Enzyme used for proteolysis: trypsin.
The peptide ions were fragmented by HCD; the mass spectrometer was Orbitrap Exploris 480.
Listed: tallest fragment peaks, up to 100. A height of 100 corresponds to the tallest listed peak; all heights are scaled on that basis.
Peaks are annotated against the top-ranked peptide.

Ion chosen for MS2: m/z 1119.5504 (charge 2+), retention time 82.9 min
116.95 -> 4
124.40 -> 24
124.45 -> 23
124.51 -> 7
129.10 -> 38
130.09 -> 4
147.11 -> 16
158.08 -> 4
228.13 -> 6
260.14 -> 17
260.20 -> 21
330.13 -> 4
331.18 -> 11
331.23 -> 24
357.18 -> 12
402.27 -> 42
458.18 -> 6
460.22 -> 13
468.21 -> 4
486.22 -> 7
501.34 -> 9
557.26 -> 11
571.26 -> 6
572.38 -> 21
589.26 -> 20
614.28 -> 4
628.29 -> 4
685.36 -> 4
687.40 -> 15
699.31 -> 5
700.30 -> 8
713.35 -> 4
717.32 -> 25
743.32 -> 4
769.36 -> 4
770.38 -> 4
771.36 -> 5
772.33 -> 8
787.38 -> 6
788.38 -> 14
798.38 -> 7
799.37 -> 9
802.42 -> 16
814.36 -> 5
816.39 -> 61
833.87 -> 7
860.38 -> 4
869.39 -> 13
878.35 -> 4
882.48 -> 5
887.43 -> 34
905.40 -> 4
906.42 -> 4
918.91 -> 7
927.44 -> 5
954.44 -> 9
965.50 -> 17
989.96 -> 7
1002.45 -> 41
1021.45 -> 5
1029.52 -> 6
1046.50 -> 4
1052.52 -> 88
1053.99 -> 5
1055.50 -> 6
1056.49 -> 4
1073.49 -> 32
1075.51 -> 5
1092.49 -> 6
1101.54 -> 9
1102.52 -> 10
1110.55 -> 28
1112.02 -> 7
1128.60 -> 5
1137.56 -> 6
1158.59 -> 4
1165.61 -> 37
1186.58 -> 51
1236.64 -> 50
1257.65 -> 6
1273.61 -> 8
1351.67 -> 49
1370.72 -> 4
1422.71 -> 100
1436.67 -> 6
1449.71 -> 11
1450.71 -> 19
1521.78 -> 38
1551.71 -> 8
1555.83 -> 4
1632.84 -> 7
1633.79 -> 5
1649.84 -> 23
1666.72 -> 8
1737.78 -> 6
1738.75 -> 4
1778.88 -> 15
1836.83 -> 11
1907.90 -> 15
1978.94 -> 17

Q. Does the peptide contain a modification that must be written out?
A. No, none to report.

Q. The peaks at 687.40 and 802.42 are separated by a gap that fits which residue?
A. Gap of 115.02 observed, consistent with residue mass 115.03 for aspartate (D).

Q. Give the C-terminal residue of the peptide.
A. Lysine [K].

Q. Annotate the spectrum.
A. 129.10 = y1-H2O, 130.09 = y1-NH3, 147.11 = y1, 228.13 = int. QV, 260.14 = b2, 260.20 = y2, 330.13 = int. AEE, 331.18 = b3, 331.23 = y3, 357.18 = int. EQV, 402.27 = y4, 460.22 = b4, 486.22 = int. EEQV, 501.34 = y5, 571.26 = b5-H2O, 572.38 = y6, 589.26 = b5, 687.40 = y7, 699.31 = b6-H2O, 700.30 = b6-NH3, 717.32 = b6, 798.38 = b7-H2O, 799.37 = b7-NH3, 802.42 = y8, 816.39 = b7, 833.87 = b15 2+, 860.38 = b16-H2O 2+, 869.39 = b16 2+, 887.43 = b8, 918.91 = b17 2+, 954.44 = b18 2+, 965.50 = y9, 989.96 = b19 2+, 1002.45 = b9, 1046.50 = b20 2+, 1052.52 = y10, 1073.49 = b10, 1110.55 = precursor-H2O 2+, 1165.61 = y11, 1186.58 = b11, 1236.64 = y12, 1273.61 = b12, 1351.67 = y13, 1422.71 = y14, 1436.67 = b13, 1521.78 = y15, 1551.71 = b14, 1649.84 = y16, 1666.72 = b15, 1778.88 = y17, 1836.83 = b17

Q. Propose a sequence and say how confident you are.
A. MKAEEQVADAISYDDAVAALK [99%]

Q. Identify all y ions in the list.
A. y1, y2, y3, y4, y5, y6, y7, y8, y9, y10, y11, y12, y13, y14, y15, y16 and y17.

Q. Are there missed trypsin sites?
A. 1 in total, after K2.

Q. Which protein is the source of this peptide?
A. DUF4251 domain-containing protein (DWX27_19360, A0A415A0K7, Bacteroides intestinalis), residues 44 to 64.

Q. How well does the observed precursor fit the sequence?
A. Compared with the calculated m/z (1119.5516), the error amounts to -1.0 ppm.